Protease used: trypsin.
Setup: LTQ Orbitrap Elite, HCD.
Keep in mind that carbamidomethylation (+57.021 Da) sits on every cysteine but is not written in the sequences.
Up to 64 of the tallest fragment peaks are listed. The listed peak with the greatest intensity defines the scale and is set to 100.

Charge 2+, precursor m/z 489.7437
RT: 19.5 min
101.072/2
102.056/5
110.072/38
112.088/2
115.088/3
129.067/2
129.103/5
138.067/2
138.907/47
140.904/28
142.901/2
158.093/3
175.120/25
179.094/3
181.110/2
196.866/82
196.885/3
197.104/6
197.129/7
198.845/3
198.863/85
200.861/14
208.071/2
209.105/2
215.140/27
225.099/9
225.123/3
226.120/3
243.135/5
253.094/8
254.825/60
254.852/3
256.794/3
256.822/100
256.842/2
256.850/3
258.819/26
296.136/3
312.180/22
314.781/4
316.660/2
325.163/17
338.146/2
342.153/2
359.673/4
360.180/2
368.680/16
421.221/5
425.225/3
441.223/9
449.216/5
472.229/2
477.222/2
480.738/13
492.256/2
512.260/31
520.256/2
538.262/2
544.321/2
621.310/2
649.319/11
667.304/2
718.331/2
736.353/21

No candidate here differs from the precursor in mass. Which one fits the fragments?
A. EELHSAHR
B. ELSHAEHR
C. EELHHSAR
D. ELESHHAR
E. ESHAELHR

Candidate B.

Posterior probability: 99%
Peak annotations: 110.072 immonium H, 512.260 y4, 215.140 a2, 175.120 y1, 312.180 y2, 736.353 y6, 325.163 y5^2+, 368.680 y6^2+, 480.738 prec-H2O^2+, 649.319 y5, 441.223 y3, 449.216 b4-H2O, 102.056 a1, 243.135 b2, 359.673 y6-H2O^2+, 158.093 y1-NH3, 296.136 internal SHA, 425.225 y7^2+, 225.123 b2-H2O, 667.304 b6, 520.256 b5-H2O, 538.262 b5, 338.146 internal HAE, 112.088 immonium R-NH3